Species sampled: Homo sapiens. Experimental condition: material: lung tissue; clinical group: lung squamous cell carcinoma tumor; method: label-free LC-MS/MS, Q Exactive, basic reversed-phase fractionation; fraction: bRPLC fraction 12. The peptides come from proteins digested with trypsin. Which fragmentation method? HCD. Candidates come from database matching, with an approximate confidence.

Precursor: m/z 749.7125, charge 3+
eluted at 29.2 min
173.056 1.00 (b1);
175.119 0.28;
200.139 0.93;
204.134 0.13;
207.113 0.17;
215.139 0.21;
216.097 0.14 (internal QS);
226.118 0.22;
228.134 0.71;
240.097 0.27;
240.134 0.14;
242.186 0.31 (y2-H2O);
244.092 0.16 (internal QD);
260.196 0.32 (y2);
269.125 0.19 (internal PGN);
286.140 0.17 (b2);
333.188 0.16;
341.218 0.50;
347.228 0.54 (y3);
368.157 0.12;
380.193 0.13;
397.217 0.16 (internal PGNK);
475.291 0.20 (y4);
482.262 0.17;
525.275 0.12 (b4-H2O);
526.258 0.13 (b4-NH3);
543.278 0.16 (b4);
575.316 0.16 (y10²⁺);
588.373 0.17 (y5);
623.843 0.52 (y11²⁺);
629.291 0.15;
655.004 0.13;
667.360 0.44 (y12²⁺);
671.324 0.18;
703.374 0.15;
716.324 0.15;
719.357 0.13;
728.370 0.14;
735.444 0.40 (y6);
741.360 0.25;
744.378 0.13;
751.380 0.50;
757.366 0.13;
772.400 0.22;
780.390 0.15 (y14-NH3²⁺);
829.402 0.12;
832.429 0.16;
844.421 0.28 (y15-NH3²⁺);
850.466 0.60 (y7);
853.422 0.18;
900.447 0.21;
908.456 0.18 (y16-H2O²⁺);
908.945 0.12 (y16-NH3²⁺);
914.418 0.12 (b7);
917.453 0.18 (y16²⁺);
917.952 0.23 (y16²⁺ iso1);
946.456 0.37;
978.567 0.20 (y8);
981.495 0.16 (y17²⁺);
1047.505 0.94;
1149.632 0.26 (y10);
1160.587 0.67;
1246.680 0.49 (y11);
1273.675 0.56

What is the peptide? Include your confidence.
(carb)-ELKEQQDSPGNKDFLQSLK (prob. 99%)